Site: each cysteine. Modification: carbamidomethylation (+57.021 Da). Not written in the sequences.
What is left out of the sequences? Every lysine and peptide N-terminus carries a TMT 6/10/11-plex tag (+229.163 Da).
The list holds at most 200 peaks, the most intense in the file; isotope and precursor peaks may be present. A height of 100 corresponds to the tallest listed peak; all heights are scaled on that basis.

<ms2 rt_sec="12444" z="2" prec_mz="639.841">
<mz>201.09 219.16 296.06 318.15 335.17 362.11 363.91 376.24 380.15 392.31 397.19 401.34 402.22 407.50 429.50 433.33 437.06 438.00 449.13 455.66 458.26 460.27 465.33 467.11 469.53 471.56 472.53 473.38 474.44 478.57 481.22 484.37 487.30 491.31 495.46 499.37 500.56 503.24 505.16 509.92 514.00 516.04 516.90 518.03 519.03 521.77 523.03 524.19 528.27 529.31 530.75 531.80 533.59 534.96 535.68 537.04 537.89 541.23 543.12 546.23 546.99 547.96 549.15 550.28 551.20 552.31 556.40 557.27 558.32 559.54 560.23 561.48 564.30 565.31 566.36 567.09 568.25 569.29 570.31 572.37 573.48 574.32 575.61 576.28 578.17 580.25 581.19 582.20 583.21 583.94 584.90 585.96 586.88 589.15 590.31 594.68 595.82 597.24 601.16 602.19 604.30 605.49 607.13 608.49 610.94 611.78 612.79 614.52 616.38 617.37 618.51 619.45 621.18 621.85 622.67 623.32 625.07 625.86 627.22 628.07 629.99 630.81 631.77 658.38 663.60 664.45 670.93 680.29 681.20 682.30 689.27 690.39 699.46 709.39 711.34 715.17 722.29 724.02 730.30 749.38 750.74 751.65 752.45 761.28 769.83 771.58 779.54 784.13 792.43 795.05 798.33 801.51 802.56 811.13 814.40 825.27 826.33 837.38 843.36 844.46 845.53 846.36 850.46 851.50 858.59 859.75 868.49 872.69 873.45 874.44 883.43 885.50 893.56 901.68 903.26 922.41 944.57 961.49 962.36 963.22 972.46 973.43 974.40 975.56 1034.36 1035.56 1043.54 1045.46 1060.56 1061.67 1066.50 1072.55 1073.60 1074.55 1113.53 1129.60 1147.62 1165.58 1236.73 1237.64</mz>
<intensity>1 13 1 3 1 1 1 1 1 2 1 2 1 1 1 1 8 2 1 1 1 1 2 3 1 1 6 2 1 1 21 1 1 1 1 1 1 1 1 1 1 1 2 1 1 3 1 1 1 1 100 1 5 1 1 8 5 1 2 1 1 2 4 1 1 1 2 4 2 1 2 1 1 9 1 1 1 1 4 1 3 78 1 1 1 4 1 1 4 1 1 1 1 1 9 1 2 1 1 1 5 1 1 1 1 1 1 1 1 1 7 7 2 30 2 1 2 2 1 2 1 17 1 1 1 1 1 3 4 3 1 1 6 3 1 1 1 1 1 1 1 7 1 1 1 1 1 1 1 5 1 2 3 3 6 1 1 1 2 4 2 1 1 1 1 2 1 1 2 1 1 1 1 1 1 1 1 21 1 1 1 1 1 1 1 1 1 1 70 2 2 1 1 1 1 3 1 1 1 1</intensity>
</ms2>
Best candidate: SGPVEDFVSL
Reliability: confident
Bonds covered: 5 of 9
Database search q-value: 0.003
Precursor neutral mass: 1277.667 Da
Peptide ends: one end was not made by the enzyme
Stretches of unproven order: S1-V4, S9-L10
Explained peaks: 219.16 y2, 318.15 y3, 580.25 y5, 709.39 y6, 570.31 b4, 699.46 b5, 814.40 b6, 961.49 b7, 1060.56 b8, 1129.60 b9-18, 630.81 precursor-18^2, 581.19 y5 M+1, 962.36 b7 M+1, 1061.67 b8 M+1

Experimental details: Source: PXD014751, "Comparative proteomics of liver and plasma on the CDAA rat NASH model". organism=Rattus norvegicus. The peptides result from digestion with trypsin. The instrument in this experiment was Orbitrap Fusion Lumos; ions were fragmented by CID. The fragment scans are low resolution (about ±0.5 m/z).